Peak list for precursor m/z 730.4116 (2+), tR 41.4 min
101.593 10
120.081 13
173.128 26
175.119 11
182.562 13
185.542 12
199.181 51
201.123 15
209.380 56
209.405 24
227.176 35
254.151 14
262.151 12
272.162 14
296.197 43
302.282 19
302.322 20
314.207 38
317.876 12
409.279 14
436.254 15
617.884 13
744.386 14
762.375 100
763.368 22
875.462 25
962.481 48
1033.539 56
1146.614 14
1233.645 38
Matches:
#1 LLSLASLGSENLSR (0.99)
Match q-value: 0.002 | Measured neutral mass: 1458.809 Da
Explained peaks: y7 762.375, y10 1033.539, a2 199.181, y9 962.481, b3-H2O 296.197, y12 1233.645, b3 314.207, b2 227.176, internal LS-CO 173.128, y8 875.462, internal LS 201.123, internal SLA-H2O 254.151, y11 1146.614, internal SLA 272.162, b4-H2O 409.279, y2 262.151, y1 175.119

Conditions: The study's record names Hordeum vulgare and Rhizopus arrhizus. The sample: treatment: solid-state fermentation with Rhizopus oryzae; material: brewer's spent grain. The peptides result from digestion with trypsin. Fragmentation by HCD; spectra measured on Q Exactive HF.